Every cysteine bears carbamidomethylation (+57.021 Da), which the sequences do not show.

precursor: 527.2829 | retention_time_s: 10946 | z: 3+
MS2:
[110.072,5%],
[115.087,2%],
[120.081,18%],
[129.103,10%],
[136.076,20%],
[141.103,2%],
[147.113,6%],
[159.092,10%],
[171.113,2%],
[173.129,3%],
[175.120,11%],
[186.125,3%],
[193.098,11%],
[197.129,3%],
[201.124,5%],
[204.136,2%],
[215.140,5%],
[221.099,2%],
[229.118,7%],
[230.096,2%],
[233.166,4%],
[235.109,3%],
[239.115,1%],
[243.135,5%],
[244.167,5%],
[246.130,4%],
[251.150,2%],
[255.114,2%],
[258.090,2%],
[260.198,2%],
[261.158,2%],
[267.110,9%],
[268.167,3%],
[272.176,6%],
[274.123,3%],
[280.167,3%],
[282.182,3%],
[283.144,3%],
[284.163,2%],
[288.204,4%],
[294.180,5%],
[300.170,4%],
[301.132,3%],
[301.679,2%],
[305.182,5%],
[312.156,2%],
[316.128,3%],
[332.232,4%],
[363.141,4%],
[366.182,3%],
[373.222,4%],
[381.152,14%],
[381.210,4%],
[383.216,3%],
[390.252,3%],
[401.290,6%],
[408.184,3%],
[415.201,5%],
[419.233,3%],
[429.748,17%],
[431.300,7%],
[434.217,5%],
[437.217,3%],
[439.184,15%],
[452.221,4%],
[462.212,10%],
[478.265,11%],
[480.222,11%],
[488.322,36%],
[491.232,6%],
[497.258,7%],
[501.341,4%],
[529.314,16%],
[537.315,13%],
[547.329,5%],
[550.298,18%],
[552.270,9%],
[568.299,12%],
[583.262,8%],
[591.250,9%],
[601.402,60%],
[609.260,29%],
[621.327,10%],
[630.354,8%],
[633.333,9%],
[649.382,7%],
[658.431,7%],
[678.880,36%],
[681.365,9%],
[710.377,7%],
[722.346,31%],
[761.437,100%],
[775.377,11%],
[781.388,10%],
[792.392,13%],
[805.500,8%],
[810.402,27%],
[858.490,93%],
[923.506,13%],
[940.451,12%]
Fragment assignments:
y1: 175.120
y2: 288.204
y3: 401.290
y4: 488.322
y5: 601.402
y6: 761.437
y7: 858.490
y7²⁺: 429.748
b2: 267.110
b3: 381.152
b4: 480.222
b5: 609.260
b6: 722.346
b3-H2O: 363.141
b4-H2O: 462.212
b5-H2O: 591.250
a2: 239.115
int. LS-CO: 173.129
int. LS: 201.124
int. EL-CO: 215.140
int. VE: 229.118
int. PC-CO: 230.096
int. EL: 243.135
int. CL-CO: 246.130
int. PC: 258.090
int. CL: 274.123
immonium H: 110.072
Proposed peptide: EHNVELPCLSLLR
Chance of being right: 99%
Modifications: only the fixed ones
Formula: C68H114N20O21S
Monoisotopic mass: 1578.8188 Da
Mass error: +5.1 ppm
Intensity explained: 48%
Cleavages seen: 11 of 12
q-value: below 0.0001
Protein's organism: Toxoplasma gondii
Measured neutral mass: 1578.827 Da
Order taken from the database: E1-H2

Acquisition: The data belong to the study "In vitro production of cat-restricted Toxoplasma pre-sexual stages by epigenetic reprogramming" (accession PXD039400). Species in the dataset: Homo sapiens and Toxoplasma gondii RH. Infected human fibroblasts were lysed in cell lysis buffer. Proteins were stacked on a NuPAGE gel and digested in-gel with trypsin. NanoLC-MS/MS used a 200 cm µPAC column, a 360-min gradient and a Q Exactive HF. Digestion protease: trypsin. Recorded on Q Exactive HF.